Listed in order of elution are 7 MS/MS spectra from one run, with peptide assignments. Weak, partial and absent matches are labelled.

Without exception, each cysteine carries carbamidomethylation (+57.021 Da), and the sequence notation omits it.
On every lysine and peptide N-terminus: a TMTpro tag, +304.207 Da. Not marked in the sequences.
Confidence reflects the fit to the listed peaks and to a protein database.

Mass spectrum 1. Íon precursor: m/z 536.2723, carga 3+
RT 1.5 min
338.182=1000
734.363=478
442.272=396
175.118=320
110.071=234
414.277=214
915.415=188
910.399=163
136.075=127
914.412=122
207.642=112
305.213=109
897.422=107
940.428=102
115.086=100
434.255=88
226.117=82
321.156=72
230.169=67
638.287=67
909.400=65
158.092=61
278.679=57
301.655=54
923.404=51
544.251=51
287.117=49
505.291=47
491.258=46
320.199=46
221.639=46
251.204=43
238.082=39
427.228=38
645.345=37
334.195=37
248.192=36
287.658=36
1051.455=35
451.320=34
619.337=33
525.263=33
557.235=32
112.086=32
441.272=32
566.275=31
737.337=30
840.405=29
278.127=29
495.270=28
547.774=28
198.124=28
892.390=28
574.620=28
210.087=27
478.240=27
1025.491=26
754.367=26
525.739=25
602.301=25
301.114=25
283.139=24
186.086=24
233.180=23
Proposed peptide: HPQGEQMYR[Deamidated]R
Probability: 0.85
Modified residues: citrullination on R9 | Calculated mass: 1605.8006 Da | Error: -3.5 ppm | From protein: Plectin (PLEC, Q15149)
Fragment assignments: 110.071 (imm. H) | 112.086 (imm. R-NH3) | 136.075 (imm. Y) | 158.092 (y1-NH3) | 175.118 (y1) | 221.639 (b1 2+) | 283.139 (internal-PQG) | 305.213 (tag ion) | 334.195 (b3 2+) | 414.277 (a1) | 427.228 (b5 2+) | 442.272 (b1) | 478.240 (y3-NH3) | 491.258 (b6 2+) | 495.270 (y3) | 525.739 (y8-H2O 2+) | 547.774 (b7-H2O 2+) | 737.337 (y5-NH3) | 754.367 (y5) | 923.404 (y7-NH3) | 940.428 (y7) | 1051.455 (y8-NH3)

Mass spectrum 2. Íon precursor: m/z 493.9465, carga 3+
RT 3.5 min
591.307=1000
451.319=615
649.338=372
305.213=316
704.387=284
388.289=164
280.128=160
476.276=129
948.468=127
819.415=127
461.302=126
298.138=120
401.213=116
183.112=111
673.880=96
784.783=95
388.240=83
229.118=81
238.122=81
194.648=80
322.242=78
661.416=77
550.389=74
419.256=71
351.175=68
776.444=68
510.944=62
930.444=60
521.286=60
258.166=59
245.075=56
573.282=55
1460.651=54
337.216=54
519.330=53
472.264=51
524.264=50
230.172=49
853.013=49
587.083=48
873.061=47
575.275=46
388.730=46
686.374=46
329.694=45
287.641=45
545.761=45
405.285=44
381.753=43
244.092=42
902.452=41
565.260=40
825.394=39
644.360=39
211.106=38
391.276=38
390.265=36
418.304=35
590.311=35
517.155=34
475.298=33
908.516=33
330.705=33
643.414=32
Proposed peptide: NGDLDE[Dehydrated]VK
Probability: 0.90
Modified residues: dehydration on E6 | Calculated mass: 1478.8226 Da | Error: -3.3 ppm | From protein: Myotrophin (MTPN, P58546)
Fragment assignments: 183.112 (internal-E[Dehydrated]V-CO) | 211.106 (internal-E[Dehydrated]V) | 229.118 (internal-DL) | 305.213 (tag ion) | 388.730 (y4 2+) | 419.256 (b1) | 451.319 (y1) | 476.276 (b2) | 550.389 (y2) | 591.307 (b3) | 643.414 (y3-H2O) | 661.416 (y3) | 686.374 (b4-H2O) | 704.387 (b4) | 776.444 (y4) | 819.415 (b5) | 902.452 (a6) | 930.444 (b6)

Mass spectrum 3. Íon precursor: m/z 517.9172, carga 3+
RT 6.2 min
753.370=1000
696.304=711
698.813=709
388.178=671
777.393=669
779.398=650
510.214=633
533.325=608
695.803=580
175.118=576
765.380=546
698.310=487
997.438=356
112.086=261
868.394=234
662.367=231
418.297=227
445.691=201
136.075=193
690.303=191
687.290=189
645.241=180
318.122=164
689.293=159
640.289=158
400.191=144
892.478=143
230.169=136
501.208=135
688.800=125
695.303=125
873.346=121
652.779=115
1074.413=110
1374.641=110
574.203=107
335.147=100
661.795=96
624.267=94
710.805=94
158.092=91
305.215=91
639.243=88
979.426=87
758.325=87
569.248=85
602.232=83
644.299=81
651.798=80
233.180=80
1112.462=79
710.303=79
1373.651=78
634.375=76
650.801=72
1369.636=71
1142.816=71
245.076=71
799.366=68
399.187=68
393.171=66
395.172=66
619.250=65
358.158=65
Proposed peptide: LDEDLAAYCR with a sodium ion in place of a proton (+21.982 Da) (unlocalised)
Probability: 0.90
From protein: 2',3'-cyclic-nucleotide 3'-phosphodiesterase (CNP, P09543)
Fragment assignments: 112.086 (imm. R-NH3) | 136.075 (imm. Y) | 158.092 (y1-NH3) | 175.118 (y1) | 305.215 (tag ion) | 318.122 (y2-NH3) | 335.147 (y2) | 393.171 (internal-D[Cation:Na]LAA) | 418.297 (b1) | 445.691 (y7 2+) | 501.208 (y8-H2O 2+) | 510.214 (y8 2+) | 533.325 (b2) | 569.248 (y4) | 634.375 (a3) | 640.289 (y5) | 662.367 (b3) | 753.370 (y6) | 799.366 (b4) | 873.346 (y7-NH3)

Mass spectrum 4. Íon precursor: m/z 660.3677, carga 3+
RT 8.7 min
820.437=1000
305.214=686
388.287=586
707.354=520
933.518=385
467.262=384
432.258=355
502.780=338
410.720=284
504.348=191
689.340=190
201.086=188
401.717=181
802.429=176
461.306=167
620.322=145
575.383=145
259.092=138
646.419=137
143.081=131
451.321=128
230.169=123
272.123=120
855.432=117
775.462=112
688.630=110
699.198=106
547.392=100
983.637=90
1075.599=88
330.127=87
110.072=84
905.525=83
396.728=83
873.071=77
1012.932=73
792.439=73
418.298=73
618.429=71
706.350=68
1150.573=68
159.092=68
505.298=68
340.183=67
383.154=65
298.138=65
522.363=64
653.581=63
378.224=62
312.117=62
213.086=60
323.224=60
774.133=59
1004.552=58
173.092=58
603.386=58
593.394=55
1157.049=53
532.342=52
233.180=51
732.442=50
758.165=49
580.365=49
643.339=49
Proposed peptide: no reliable match

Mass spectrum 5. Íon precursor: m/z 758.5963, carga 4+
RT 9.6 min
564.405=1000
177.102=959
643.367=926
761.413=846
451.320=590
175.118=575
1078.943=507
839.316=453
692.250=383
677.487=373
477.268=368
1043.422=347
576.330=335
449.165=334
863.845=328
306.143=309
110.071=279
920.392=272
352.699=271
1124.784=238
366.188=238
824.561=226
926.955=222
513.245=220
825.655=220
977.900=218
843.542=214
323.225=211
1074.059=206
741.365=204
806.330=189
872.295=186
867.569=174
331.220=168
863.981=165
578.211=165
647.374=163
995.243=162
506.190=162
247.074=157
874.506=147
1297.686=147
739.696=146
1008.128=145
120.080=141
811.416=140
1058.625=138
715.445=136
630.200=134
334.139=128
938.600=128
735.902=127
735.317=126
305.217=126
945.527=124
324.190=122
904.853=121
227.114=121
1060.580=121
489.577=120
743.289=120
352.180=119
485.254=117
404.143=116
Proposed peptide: GDVAGGLAMDIDNCSVMAVDCEDRR picked at isotope +1
Probability: 0.99
Modified residues: only the fixed ones | Calculated mass: 3029.3636 Da | From protein: DCC-interacting protein 13-alpha (APPL1, Q9UKG1)
Fragment assignments: 175.118 (y1) | 331.220 (y2) | 477.268 (b2) | 576.330 (b3) | 647.374 (b4) | 735.317 (y5) | 761.413 (b6) | 806.330 (y13 2+) | 863.845 (y14 2+) | 874.506 (b7) | 920.392 (y15 2+) | 945.527 (b8) | 977.900 (y16 2+) | 1043.422 (y17 2+) | 1078.943 (y18 2+)

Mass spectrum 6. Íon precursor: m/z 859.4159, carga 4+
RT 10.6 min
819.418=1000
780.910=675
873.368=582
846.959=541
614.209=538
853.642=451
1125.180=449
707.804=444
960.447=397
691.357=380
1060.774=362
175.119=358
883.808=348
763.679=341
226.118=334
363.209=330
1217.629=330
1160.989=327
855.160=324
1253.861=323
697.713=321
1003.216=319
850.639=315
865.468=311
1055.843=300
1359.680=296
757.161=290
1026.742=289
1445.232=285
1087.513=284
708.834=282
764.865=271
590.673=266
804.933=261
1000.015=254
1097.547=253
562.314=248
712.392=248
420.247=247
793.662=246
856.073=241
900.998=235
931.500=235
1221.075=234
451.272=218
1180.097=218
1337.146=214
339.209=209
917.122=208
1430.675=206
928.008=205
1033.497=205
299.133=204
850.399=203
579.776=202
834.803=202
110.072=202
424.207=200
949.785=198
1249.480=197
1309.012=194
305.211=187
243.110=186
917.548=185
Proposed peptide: GEAEQPGGSGGQGPPPAPQLTETLGFYESDR picked at isotope +1
Probability: 0.60
Fragment assignments: 175.119 (y1) | 305.211 (tag ion) | 562.314 (b3) | 691.357 (b4) | 819.418 (b5) | 873.368 (y7) | 1087.513 (y9) | 1430.675 (y12)

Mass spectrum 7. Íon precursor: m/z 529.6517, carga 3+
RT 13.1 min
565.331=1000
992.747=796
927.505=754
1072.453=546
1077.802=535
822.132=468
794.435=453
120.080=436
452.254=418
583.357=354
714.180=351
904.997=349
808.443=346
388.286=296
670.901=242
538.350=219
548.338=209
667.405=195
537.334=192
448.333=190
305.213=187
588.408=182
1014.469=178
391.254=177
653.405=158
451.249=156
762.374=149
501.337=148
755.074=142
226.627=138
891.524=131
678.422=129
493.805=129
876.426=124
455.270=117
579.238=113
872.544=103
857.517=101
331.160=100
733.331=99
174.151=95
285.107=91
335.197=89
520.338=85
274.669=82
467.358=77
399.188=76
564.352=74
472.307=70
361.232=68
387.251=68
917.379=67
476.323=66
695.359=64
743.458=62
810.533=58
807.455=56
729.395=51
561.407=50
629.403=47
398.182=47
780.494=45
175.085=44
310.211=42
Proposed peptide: M[Oxidation]ILELFS[Dehydrated]K
Probability: 0.50
Fragment assignments: 120.080 (imm. F) | 305.213 (tag ion) | 452.254 (b1) | 455.270 (y5 2+) | 520.338 (y2) | 537.334 (a2) | 565.331 (b2) | 667.405 (y3) | 678.422 (b3) | 743.458 (b4-CH4SO) | 780.494 (y4) | 807.455 (b4) | 891.524 (y5-H2O)

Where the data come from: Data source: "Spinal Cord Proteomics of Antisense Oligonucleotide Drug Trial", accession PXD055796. Species of origin: Homo sapiens. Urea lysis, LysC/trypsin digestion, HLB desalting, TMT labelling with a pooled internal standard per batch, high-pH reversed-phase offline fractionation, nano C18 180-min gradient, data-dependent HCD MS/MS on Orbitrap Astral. The sample: run type: fraction series; material: spinal cord tissue; extract: high-pH reversed-phase peptide fraction; fraction: 49. Proteolysis: trypsin. Fragmentation was carried out by HCD, with Orbitrap Astral as the instrument.